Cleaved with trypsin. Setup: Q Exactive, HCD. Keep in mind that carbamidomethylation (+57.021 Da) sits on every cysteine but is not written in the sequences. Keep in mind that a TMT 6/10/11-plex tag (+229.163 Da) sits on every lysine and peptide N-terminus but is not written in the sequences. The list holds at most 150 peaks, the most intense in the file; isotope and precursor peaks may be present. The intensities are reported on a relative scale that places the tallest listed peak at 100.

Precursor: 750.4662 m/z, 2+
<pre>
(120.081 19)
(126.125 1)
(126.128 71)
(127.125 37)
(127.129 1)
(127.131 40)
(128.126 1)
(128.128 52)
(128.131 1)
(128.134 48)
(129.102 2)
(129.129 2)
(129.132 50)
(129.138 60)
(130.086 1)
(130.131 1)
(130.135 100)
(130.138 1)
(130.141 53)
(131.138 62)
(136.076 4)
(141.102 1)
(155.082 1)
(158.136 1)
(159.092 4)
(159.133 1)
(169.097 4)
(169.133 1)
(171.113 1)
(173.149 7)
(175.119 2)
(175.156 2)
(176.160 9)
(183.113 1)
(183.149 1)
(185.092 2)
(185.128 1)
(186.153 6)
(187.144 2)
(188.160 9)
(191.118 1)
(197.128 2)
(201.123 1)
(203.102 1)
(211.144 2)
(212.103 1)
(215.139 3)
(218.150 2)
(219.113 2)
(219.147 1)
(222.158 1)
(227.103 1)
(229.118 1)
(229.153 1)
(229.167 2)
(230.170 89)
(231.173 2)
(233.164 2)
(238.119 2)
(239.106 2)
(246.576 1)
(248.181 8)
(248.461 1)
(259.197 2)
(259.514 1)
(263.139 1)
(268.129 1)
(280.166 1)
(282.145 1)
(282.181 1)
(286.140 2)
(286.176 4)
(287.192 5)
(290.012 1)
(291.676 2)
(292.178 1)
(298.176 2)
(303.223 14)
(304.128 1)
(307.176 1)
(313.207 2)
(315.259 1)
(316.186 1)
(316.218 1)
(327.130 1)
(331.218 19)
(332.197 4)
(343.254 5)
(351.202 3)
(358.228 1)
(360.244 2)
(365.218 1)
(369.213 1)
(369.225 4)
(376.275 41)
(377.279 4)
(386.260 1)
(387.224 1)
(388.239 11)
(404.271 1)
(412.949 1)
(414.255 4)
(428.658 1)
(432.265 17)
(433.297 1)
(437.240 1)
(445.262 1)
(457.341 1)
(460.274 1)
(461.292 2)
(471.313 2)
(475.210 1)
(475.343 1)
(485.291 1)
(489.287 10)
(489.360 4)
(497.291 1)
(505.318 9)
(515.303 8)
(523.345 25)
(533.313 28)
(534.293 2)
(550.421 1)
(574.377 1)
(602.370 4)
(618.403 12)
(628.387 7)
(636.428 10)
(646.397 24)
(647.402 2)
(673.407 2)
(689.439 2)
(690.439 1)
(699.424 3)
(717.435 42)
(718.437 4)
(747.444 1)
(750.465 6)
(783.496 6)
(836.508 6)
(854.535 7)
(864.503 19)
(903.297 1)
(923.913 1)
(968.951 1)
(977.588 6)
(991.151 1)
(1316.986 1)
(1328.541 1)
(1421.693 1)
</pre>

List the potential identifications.
1. TTTLAFIFK, probability 0.99

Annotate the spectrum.
120.08 is Imm-F | 126.13 is reporter ion | 126.13 is reporter ion | 127.13 is reporter ion | 127.13 is reporter ion | 127.13 is reporter ion | 128.13 is reporter ion | 128.13 is reporter ion | 128.13 is reporter ion | 128.13 is reporter ion | 129.13 is reporter ion | 129.13 is reporter ion | 129.14 is reporter ion | 130.13 is reporter ion | 130.14 is reporter ion | 130.14 is reporter ion | 130.14 is reporter ion | 131.14 is reporter ion | 185.09 is internal TT-H2O | 185.13 is internal LA | 187.14 is internal TL-CO | 191.12 is internal AF-CO | 197.13 is internal TL-H2O | 203.10 is internal TT | 215.14 is internal TL | 219.11 is internal AF | 230.17 is whole tag | 231.17 is whole tag iso1 | 286.18 is internal TLA | 298.18 is internal TTL-H2O | 303.22 is a1 | 316.19 is internal TTL | 331.22 is b1 | 332.20 is internal LAF | 376.28 is y1 | 377.28 is y1 iso1 | 387.22 is internal TTLA | 404.27 is a2 | 414.26 is b2-H2O | 432.27 is b2 | 505.32 is a3 | 515.30 is b3-H2O | 523.35 is y2 | 533.31 is b3 | 618.40 is a4 | 628.39 is b4-H2O | 636.43 is y3 | 646.40 is b4 | 647.40 is b4 iso1 | 689.44 is a5 | 690.44 is a5 iso1 | 699.42 is b5-H2O | 717.44 is b5 | 718.44 is b5 iso1 | 750.47 is parent++ | 783.50 is y4 | 836.51 is a6 | 854.54 is y5 | 864.50 is b6 | 977.59 is b7

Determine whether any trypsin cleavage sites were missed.
No missed sites.